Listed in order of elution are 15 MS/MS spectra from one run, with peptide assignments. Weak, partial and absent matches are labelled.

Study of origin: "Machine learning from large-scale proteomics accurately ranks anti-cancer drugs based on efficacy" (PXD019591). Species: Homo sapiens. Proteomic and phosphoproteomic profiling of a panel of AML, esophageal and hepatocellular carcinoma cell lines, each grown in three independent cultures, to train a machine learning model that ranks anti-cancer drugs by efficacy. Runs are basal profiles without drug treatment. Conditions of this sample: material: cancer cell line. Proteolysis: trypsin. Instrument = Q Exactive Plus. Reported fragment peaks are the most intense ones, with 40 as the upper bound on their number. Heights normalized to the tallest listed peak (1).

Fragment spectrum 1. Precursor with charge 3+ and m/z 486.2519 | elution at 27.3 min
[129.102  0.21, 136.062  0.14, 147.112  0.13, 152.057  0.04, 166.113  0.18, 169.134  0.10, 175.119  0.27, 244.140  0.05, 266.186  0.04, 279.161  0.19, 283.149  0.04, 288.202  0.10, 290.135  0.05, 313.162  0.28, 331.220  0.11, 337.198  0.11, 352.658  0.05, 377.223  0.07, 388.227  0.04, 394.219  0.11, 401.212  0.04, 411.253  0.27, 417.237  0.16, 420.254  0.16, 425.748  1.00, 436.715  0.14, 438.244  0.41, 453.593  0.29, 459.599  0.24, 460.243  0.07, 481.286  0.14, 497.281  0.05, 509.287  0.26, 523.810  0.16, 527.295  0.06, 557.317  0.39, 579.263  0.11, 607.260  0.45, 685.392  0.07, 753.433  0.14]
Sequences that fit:
1. RSS(+79.97)PVPPVPERR (confidence 98%)
Chemical formula: C59H102N21O20P
Error: -0.6 ppm
Fragment annotation: 425.748 y7(2+), 607.260 b5, 557.317 y4, 453.593 precursor-H3PO4(3+), 313.162 b3-H3PO4, 175.119 y1, 509.287 b5-H3PO4, 279.161 y4(2+), 166.113 y2(2+), 523.810 y9(2+), 417.237 y7-NH3(2+), 753.433 y6, 579.263 a5, 331.220 y2, 377.223 y6(2+), 352.658 b6(2+), 244.140 b2

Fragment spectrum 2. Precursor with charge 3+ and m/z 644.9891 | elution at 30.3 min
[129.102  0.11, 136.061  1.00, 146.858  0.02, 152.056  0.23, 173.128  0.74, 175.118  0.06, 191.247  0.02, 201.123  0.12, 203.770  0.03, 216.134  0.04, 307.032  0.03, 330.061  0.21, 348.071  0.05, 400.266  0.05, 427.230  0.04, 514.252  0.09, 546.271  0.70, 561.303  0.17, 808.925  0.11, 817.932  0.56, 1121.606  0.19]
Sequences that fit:
1. SISASKAS(+79.97)PPGDLQNPKR (confidence 40%)
2. SISAS(+79.97)KASPPGDLQNPKR (confidence 10%)
3. SIS(+79.97)ASKASPPGDLQNPKR (confidence 10%)
4. something unlisted (confidence 40%)
Fragment annotation under the best match: 173.128 a2, 817.932 y16-H3PO4(2+), 1121.606 y10, 561.303 y10(2+), 201.123 b2, 175.118 y1, 400.266 y3, 216.134 SK internal, 427.230 y7-NH3(2+)

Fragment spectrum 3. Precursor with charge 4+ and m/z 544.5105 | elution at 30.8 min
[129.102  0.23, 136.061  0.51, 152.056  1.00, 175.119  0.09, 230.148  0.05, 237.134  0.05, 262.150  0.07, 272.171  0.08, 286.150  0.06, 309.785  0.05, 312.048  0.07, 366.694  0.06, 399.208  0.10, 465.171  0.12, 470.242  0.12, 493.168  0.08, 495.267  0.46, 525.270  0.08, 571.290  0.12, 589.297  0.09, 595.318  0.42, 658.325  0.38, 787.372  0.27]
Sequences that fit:
1. TKLHQLS(+79.97)GSDQLESTAHSR (confidence 45%)
2. TKLHQLSGS(+79.97)DQLESTAHSR (confidence 35%)
3. T(+79.97)KLHQLSGSDQLESTAHSR (confidence 15%)
Fragment annotation under the best match: 658.325 y6, 787.372 y7, 571.290 y5, 470.242 y4, 399.208 y3, 589.297 b11-H3PO4(2+), 175.119 y1, 525.270 b10-H3PO4(2+), 262.150 y2, 286.150 y5(2+), 230.148 b2

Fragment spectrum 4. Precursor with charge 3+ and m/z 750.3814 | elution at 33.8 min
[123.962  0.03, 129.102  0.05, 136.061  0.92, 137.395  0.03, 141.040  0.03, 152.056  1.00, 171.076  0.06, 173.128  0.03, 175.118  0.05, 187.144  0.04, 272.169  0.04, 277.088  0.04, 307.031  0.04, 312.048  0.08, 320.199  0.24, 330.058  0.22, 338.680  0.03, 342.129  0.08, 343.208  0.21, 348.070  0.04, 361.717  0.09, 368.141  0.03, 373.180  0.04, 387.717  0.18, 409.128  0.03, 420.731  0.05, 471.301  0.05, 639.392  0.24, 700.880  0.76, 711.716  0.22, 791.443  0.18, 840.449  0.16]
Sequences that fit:
1. ESRPGLVTVTSSQST(+79.97)PAKAPR (confidence 70%)
2. ESRPGLVTVTSS(+79.97)QSTPAKAPR (confidence 5%)
3. ESRPGLVTVTSSQS(+79.97)TPAKAPR (confidence 5%)
4. ESRPGLVTVTS(+79.97)SQSTPAKAPR (confidence 5%)
5. something unlisted (confidence 15%)
Fragment annotation under the best match: 320.199 y6(2+), 639.392 y6, 343.208 y3, 840.449 b8, 361.717 y7-H3PO4(2+), 420.731 b8(2+), 471.301 y4, 175.118 y1, 272.169 y2, 373.180 b3

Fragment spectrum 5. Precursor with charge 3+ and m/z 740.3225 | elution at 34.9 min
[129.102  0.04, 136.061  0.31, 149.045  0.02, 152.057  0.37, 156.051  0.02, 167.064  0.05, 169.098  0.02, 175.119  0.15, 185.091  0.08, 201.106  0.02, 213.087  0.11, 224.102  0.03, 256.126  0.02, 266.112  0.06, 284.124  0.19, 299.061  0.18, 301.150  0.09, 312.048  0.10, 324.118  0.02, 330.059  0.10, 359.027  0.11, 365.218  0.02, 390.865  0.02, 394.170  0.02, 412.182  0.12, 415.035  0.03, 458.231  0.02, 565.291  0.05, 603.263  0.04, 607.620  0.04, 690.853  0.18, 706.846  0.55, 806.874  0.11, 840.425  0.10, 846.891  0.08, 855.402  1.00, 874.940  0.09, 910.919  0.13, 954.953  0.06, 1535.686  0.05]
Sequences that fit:
1. DPAQPMS(+79.97)PGEATQSGARPADR (confidence 90%)
Chemical formula: C86H140N29O36PS
Error: -0.8 ppm
Fragment annotation: 855.402 y17-H3PO4(2+), 706.846 y14(2+), 284.124 b3, 175.119 y1, 412.182 b4, 213.087 b2, 806.874 y16-H3PO4(2+), 301.150 ATQ internal, 185.091 a2, 266.112 b3-H2O, 954.953 y19-H3PO4(2+), 565.291 y11(2+), 458.231 y4, 394.170 b4-H2O, 256.126 a3, 169.098 PA internal

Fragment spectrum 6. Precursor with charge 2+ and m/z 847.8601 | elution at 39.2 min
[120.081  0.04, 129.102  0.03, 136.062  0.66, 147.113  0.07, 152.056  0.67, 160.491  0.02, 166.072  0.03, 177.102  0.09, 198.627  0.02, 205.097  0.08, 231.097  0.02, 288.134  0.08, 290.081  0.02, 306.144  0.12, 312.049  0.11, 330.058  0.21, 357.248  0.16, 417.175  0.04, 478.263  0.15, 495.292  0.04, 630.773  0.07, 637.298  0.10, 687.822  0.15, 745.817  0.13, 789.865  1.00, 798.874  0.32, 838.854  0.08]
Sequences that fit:
1. GFTEC(+57.02)EMTKSS(+79.97)PLK (confidence 65%)
2. GFTEC(+57.02)EMTKS(+79.97)SPLK (confidence 15%)
3. GFTEC(+57.02)EMT(+79.97)KSSPLK (confidence 10%)
Fragment annotation under the best match: 798.874 precursor-H3PO4(2+), 357.248 y3, 745.817 y12(2+), 306.144 b3, 177.102 a2, 205.097 b2, 288.134 b3-H2O, 838.854 precursor-H2O(2+), 630.773 y10(2+), 147.113 y1, 417.175 b4-H2O, 120.081 imm(F), 129.102 y1-H2O

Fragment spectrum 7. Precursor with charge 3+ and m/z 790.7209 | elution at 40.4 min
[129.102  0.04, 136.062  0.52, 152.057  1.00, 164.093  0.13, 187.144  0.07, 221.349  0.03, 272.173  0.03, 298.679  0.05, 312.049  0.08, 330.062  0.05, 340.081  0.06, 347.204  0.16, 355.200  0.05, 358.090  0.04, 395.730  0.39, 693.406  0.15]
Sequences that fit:
1. TLSS(+79.97)PSNRPSGETSVPPPPAVGR (confidence 20%)
2. T(+79.97)LSSPSNRPSGETSVPPPPAVGR (confidence 15%)
3. TLS(+79.97)SPSNRPSGETSVPPPPAVGR (confidence 5%)
4. TLSSPSNRPSGETS(+79.97)VPPPPAVGR (confidence 5%)
5. something unlisted (confidence 55%)
Fragment annotation under the best match: 395.730 y8(2+), 347.204 y7(2+), 693.406 y7, 187.144 a2, 298.679 y6(2+)

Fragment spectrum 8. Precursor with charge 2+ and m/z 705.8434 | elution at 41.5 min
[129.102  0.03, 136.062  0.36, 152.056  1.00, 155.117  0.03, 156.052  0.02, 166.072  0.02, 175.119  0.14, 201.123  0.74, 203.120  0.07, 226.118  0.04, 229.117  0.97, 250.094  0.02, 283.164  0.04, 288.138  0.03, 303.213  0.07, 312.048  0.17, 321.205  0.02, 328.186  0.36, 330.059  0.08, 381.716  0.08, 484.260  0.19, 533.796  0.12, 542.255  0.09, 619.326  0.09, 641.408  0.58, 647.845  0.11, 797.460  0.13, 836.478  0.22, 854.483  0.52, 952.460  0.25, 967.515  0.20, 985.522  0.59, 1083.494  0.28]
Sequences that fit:
1. DLVMGSS(+79.97)PQLKR (confidence 90%)
2. DLVMGS(+79.97)SPQLKR (confidence 10%)
Chemical formula: C56H100N17O21PS
Error: -1.1 ppm
Fragment annotation under the best match: 229.117 b2, 201.123 a2, 985.522 y9-H3PO4, 641.408 y5, 854.483 y8-H3PO4, 328.186 b3, 1083.494 y9, 952.460 y8, 175.119 y1, 797.460 y7-H3PO4, 542.255 y9(2+), 303.213 y2, 226.118 PQ internal, 288.138 VMG internal

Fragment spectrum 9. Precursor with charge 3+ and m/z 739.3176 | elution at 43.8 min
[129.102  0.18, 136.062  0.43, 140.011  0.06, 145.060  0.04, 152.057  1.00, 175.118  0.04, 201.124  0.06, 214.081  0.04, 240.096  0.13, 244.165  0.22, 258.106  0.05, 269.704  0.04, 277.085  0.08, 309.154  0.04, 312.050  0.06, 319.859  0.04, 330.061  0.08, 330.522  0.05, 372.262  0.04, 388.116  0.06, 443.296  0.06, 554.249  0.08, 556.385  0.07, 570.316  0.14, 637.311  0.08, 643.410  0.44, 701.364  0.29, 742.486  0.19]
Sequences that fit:
1. SGS(+79.97)PSDNSGAEEM(+15.99)EVSLAKPK (confidence 60%)
2. SGSPS(+79.97)DNSGAEEM(+15.99)EVSLAKPK (confidence 15%)
3. SGSPSDNS(+79.97)GAEEM(+15.99)EVSLAKPK (confidence 10%)
4. something unlisted (confidence 15%)
Fragment annotation under the best match: 643.410 y6, 244.165 y2, 742.486 y7, 129.102 y1-H2O, 240.096 GAE-H2O internal, 556.385 y5, 443.296 y4, 258.106 GAE internal, 372.262 y3, 145.060 b2, 214.081 b3-H3PO4

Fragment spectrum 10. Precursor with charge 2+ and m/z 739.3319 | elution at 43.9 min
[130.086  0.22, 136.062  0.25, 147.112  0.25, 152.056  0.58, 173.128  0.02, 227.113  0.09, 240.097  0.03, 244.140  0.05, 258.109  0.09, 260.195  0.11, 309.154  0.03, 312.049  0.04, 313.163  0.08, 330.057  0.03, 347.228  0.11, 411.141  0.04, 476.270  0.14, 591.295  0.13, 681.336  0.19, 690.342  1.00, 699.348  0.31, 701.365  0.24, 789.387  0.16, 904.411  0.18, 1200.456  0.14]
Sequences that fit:
1. SRS(+79.97)FTLDDESLK (confidence 95%)
Chemical formula: C59H97N16O26P
Error: -0.3 ppm
Fragment annotation: 690.342 precursor-H3PO4(2+), 147.112 y1, 130.086 y1-NH3, 904.411 b8-H3PO4, 789.387 b7-H3PO4, 1200.456 b10-H2O, 476.270 y4, 591.295 y5, 260.195 y2, 347.228 y3, 227.113 b2-NH3, 313.163 b3-H3PO4, 244.140 b2, 411.141 b3

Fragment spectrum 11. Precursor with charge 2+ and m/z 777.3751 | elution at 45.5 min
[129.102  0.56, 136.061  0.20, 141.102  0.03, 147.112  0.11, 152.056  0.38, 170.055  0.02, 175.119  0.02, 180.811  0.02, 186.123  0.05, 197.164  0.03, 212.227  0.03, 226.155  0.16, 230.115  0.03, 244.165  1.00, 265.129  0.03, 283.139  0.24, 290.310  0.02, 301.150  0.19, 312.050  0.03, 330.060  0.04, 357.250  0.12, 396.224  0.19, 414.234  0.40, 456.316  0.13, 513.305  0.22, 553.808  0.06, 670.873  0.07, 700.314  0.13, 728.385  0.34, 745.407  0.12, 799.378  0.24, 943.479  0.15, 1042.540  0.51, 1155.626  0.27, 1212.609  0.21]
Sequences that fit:
1. DGKLVS(+79.97)ESSDVLPK (confidence 95%)
Chemical formula: C63H109N16O27P
Error: -1.9 ppm
Fragment annotation: 244.165 y2, 129.102 y1-H2O, 1042.540 y10-H3PO4, 414.234 b4, 728.385 precursor-H3PO4(2+), 1155.626 y11-H3PO4, 283.139 b3-H2O, 513.305 b5, 1212.609 b12-H3PO4, 396.224 b4-H2O, 301.150 b3, 226.155 y2-H2O, 943.479 y9-H3PO4, 456.316 y4, 745.407 y7, 357.250 y3, 147.112 y1, 670.873 y13-H3PO4(2+), 186.123 GK internal

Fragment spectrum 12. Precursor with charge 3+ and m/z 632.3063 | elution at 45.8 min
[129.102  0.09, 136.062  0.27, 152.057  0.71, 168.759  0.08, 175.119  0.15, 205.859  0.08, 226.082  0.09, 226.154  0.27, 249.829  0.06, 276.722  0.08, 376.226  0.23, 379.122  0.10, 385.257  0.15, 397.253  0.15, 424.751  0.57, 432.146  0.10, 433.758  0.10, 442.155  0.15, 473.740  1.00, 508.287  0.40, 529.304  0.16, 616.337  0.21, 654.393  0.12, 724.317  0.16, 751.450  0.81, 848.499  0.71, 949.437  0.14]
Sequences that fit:
1. (-17.03)-QNDTPKGPQPPTVS(+79.97)PIR (confidence 90%)
2. (-17.03)-QNDTPKGPQPPT(+79.97)VSPIR (confidence 5%)
Chemical formula: C79H128N23O29P
Error: -0.8 ppm
Fragment annotation under the best match: 473.740 y8(2+), 751.450 y7-H3PO4, 848.499 y8-H3PO4, 424.751 y8-H3PO4(2+), 508.287 PKGPQ internal, 226.154 PK internal, 376.226 y7-H3PO4(2+), 724.317 b7, 442.155 b4, 175.119 y1, 385.257 y3, 949.437 b9, 654.393 y6-H3PO4, 226.082 b2

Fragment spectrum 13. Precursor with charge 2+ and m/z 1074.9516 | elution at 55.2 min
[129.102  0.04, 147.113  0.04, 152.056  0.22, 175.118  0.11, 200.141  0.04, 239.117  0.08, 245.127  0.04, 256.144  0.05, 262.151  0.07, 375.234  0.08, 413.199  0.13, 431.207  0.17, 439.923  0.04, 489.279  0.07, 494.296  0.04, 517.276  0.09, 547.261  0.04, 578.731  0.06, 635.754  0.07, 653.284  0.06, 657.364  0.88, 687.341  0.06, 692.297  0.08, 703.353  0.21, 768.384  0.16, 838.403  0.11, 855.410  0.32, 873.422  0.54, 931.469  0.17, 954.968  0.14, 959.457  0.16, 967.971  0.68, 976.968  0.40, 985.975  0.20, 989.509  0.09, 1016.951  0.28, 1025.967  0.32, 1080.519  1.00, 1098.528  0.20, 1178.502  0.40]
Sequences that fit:
1. WPFSGKTS(+79.97)PPC(+57.02)S(+79.97)PANLSR (confidence 85%)
2. something unlisted (confidence 15%)
Chemical formula: C88H135N25O32P2S
Error: -0.7 ppm
Fragment annotation: 1080.519 y10-H3PO4, 657.364 y6, 873.422 b8-H3PO4, 1178.502 y10, 1025.967 precursor-H3PO4(2+), 703.353 b6, 431.207 b3, 413.199 b3-H2O, 175.118 y1, 517.276 PFSGK internal, 375.234 y3, 262.151 y2, 489.279 y4, 256.144 a2, 245.127 y2-NH3

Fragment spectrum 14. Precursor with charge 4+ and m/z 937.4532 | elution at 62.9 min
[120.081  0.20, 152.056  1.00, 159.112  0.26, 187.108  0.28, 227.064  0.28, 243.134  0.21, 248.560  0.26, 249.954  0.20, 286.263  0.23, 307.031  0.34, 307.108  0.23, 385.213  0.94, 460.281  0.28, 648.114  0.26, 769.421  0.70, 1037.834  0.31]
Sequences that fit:
1. SVIEPLPVTPTRDVATS(+79.97)PIS(+79.97)PTENNTTPPDALTR (confidence 10%)
2. SVIEPLPVT(+79.97)PTRDVATS(+79.97)PISPTENNTTPPDALTR (confidence 10%)
3. SVIEPLPVT(+79.97)PTRDVATSPIS(+79.97)PTENNTTPPDALTR (confidence 5%)
4. something unlisted (confidence 75%)
Fragment annotation under the best match: 385.213 y7(2+), 769.421 y7, 460.281 y4, 187.108 b2, 159.112 a2, 243.134 IE internal

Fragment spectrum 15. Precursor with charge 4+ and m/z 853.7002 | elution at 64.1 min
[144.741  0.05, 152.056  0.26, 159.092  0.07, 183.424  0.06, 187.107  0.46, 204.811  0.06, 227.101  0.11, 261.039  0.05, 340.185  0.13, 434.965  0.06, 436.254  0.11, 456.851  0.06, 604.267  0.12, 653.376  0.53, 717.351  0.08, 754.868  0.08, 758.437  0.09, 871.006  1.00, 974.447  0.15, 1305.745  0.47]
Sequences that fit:
1. GIPLATGDTS(+79.97)PEPELLPGAPLPPPKEVINGNIK (confidence 45%)
2. GIPLAT(+79.97)GDTSPEPELLPGAPLPPPKEVINGNIK (confidence 5%)
3. GIPLATGDT(+79.97)SPEPELLPGAPLPPPKEVINGNIK (confidence 5%)
4. something unlisted (confidence 45%)
Fragment annotation under the best match: 871.006 y17(2+), 653.376 y12(2+), 1305.745 y12, 340.185 PEL internal, 227.101 PE internal, 436.254 PGAPL internal, 758.437 y14(2+)